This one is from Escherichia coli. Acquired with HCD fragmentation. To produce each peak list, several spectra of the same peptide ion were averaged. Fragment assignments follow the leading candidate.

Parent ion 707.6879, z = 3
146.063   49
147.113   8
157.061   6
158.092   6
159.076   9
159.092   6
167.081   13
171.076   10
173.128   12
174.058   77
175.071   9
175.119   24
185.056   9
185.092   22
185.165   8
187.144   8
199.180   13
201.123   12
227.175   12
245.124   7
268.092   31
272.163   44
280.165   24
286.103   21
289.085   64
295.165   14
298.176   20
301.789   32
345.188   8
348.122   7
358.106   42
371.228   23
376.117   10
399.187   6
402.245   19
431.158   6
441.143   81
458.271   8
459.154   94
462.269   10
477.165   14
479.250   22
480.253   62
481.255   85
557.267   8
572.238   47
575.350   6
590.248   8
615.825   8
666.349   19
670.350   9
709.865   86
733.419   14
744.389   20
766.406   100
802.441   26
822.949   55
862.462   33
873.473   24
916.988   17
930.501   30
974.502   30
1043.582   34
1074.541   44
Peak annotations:
m/z 175.119: y1 +R
m/z 462.269: y4 +SLS
m/z 575.350: y5 +L
m/z 733.419: y7 +GT
m/z 862.462: y8 +E
m/z 1074.541: y10 +PD
m/z 615.825: y11^2 +R
m/z 666.349: y12^2 +T
m/z 709.865: y13^2 +S
m/z 766.406: y14^2 +I
m/z 822.949: y15^2 +L
m/z 873.473: y16^2 +T
m/z 916.988: y17^2 +S
m/z 974.502: y18^2 +D
m/z 174.058: b1 +[Acetyl]-M
m/z 289.085: b2 +D
m/z 376.117: b3 +S
m/z 477.165: b4 +T
m/z 590.248: b5 +L
m/z 158.092: y1-17
m/z 245.124: y2-17
m/z 358.106: b3-18
m/z 459.154: b4-18
m/z 572.238: b5-18
m/z 146.063: a1
m/z 348.122: a3
m/z 159.076: int(GT)
m/z 173.128: int(IS-28)
m/z 199.180: int(LI-28)
m/z 201.123: int(IS)
m/z 227.175: int(LI)
m/z 272.163: int(GTL)
m/z 345.188: int(STR)
m/z 458.271: int(ISTR)
Assignment: [Acetyl]-MDSTLISTRPDEGTLSLSR
Conf.: 0.99
Competing matches: -
Modified residues: acetylation on the N-terminus; Monoisotopic mass: 2120.0419 Da; Matched intensity: 60%; Cleavages seen: 14 of 18; Taxon: Escherichia coli; Order taken from the database: P10-D11, G13-T14, S16-S18